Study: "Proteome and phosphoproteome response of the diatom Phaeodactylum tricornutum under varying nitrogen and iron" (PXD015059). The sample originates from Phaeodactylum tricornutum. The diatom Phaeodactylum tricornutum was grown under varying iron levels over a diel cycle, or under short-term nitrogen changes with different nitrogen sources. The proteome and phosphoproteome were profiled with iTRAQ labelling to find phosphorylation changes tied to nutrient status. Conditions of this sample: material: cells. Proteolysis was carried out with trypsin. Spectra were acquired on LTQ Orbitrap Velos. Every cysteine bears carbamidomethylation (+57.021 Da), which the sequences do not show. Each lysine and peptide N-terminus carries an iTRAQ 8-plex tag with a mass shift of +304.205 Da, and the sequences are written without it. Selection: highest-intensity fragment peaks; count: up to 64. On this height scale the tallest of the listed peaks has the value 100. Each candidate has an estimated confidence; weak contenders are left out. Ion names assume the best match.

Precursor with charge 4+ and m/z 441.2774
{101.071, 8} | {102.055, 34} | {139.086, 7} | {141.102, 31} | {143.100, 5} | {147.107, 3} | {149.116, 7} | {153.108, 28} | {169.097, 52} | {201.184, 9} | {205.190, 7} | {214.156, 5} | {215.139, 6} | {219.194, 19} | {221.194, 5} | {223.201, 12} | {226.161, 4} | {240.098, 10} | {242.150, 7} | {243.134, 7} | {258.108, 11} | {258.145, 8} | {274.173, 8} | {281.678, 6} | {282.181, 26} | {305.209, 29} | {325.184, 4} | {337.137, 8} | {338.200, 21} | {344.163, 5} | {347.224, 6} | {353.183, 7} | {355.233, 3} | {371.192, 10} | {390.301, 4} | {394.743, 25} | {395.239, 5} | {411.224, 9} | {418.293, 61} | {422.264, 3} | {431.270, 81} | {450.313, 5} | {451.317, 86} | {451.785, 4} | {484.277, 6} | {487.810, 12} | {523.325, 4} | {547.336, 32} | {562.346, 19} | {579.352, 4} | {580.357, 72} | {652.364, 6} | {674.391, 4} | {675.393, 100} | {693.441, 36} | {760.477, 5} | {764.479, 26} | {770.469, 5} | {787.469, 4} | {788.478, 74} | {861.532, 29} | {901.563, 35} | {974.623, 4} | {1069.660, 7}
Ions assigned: y1 at 451.317 | y1^2+ at 226.161 | y2 at 580.357 | y3 at 693.441 | y3^2+ at 347.224 | y4 at 764.479 | y5 at 861.532 | y5^2+ at 431.270 | y6 at 974.623 | y6^2+ at 487.810 | b1 at 418.293 | b2 at 547.336 | b3 at 675.393 | b4 at 788.478 | b5 at 901.563 | b7 at 1069.660 | y2-18 at 562.346 | y2-18^2+ at 281.678 | y5-18^2+ at 422.264 | b4-18 at 770.469 | a1 at 390.301 | internal PA-28 at 141.102 | internal PA at 169.097 | internal QI-28 at 214.156 | internal LE-28 at 215.139 | internal EQ-18 at 240.098 | internal QI at 242.150 | internal LE at 243.134 | internal EQ at 258.108 | internal LPA at 282.181 | internal EQI-18 at 353.183 | internal QIL at 355.233 | internal EQI at 371.192 | internal PALE at 411.224 | internal EQIL at 484.277 | Q immonium at 101.071 | E immonium at 102.055 | whole tag at 305.209
Peptide call: IEQILPALEK (prob. 99%)
Molecular formula: C67[13C]14H140N18[15N]2O22
Monoisotopic mass: 1761.0861 Da
Precursor error: -3.2 ppm
Share of listed intensity explained: 81%
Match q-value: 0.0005
Taxon: Phaeodactylum tricornutum
Observed mass: 1761.080 Da